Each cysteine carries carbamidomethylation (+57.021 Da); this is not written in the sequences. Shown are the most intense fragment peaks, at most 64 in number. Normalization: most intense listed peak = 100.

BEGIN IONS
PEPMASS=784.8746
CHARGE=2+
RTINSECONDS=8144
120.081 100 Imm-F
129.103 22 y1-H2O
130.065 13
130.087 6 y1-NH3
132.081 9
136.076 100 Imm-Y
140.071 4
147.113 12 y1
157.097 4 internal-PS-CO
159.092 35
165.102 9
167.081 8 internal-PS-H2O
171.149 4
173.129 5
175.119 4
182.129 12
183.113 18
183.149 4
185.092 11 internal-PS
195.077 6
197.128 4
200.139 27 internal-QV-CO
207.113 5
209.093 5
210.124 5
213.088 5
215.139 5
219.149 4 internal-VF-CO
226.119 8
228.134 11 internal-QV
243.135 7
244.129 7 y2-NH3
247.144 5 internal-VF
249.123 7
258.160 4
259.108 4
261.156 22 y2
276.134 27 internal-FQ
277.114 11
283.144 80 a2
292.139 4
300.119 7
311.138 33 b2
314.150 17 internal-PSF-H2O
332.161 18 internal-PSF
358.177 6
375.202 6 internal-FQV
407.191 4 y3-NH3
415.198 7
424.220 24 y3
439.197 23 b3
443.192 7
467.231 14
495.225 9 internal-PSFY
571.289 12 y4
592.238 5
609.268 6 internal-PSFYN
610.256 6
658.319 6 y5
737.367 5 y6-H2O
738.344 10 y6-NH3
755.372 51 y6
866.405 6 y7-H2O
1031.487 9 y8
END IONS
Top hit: YFQVFEPSFYNK - 0.99
Elemental formula: C78H101N15O20 | Precursor mass error: -0.1 ppm | Intensity explained: 73% | Bonds covered: 9 of 11 | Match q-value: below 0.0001 | Taxon: Proteus mirabilis | Measured neutral mass: 1567.735 Da | Order not shown by the fragments: Y1-F2, F5-E6

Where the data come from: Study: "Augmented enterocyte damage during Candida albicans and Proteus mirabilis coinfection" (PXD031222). Species listed for the study: Candida albicans and Proteus mirabilis HI4320. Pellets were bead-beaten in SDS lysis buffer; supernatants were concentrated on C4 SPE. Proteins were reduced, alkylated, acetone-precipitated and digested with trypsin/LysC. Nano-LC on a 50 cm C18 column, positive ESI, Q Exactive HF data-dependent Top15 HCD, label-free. Sample conditions: strain: HI4320; medium: KBM cell culture medium; treatment: none (unconditioned medium); time: 5 h. The peptides come from proteins digested with trypsin. MS used: Q Exactive HF.